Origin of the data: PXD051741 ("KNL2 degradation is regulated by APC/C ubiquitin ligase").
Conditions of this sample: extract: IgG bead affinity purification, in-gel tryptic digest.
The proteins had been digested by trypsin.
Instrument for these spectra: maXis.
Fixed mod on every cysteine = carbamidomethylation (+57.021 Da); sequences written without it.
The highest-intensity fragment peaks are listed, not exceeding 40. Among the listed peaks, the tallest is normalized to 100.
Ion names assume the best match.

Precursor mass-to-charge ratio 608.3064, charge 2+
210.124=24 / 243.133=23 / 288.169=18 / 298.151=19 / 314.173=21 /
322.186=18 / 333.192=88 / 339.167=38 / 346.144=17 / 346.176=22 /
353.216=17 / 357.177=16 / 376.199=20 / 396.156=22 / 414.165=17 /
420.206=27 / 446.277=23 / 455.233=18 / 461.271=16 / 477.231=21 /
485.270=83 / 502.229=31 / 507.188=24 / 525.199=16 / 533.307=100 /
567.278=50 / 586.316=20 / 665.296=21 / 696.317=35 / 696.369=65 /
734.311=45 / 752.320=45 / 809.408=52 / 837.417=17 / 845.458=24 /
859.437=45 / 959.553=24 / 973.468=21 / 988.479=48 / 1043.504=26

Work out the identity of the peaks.
| m/z | ion |
|---|---|
| 210.124 | b2-H2O |
| 333.192 | y2 |
| 339.167 | b3-H2O |
| 357.177 | b3 |
| 396.156 | int(YYS-H2O) |
| 414.165 | int(YYS) |
| 446.277 | y3 |
| 502.229 | b4-H2O |
| 533.307 | y4 |
| 665.296 | b5-H2O |
| 696.369 | y5 |
| 752.320 | b6-H2O |
| 859.437 | y6 |
| 988.479 | y7 |

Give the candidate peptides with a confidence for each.
QVEYYSLWK [0.99]

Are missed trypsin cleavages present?
No, none.